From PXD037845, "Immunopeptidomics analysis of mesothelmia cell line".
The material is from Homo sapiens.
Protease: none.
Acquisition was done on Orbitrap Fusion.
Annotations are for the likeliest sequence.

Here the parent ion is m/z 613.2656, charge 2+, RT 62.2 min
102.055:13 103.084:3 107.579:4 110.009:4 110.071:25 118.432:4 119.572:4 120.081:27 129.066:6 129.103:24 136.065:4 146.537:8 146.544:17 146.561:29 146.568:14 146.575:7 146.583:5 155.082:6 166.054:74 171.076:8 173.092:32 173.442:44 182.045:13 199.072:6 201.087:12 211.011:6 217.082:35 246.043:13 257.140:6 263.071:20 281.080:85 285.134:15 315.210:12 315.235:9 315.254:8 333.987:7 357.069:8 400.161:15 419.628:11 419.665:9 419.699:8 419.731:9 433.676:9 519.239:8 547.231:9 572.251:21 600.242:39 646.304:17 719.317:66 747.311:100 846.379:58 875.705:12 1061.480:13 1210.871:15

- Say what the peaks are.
  166.054  y1 +M[Oxidation]
281.080  y2 +D
201.087  b2 +AE
600.242  b5 +FDH
747.311  b6 +F
846.379  b7 +V
217.082  y2-CH4SO
263.071  y2-H2O
173.092  a2
572.251  a5
719.317  a6
257.140  int HF-CO
285.134  int HF
400.161  int FDH
547.231  int FDHF
102.055  imm. E
110.071  imm. H
120.081  imm. F

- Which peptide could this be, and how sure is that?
  1. AEFDHFVVDM[Oxidation], 0.98

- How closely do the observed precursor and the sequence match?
  The expected m/z is 613.2633, making the error +3.7 ppm.

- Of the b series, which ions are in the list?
  b2, b5, b6 and b7.

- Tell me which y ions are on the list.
  y1 and y2.